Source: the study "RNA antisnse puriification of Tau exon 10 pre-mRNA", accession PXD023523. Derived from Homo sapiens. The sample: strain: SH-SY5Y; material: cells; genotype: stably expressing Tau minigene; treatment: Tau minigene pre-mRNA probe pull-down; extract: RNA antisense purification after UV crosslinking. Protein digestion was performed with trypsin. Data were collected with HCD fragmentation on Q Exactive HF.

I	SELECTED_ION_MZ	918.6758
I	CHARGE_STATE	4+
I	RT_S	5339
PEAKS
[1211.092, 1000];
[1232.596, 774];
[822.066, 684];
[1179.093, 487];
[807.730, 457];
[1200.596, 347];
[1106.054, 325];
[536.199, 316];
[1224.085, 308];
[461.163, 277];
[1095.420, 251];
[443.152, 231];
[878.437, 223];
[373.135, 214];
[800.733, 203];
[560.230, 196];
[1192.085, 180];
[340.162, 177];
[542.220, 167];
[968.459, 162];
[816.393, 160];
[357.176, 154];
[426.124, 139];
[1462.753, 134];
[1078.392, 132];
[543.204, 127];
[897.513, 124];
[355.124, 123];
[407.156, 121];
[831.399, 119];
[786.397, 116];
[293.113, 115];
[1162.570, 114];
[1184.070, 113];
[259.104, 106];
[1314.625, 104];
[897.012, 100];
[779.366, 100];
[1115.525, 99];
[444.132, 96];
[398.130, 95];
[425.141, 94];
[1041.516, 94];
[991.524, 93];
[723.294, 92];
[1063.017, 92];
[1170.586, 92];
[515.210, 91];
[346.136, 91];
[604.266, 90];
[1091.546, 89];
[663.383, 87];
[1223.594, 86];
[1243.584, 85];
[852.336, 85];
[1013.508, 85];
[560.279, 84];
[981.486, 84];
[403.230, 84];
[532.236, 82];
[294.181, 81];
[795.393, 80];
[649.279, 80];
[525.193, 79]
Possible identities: not identified
Observed mass: 3670.674 Da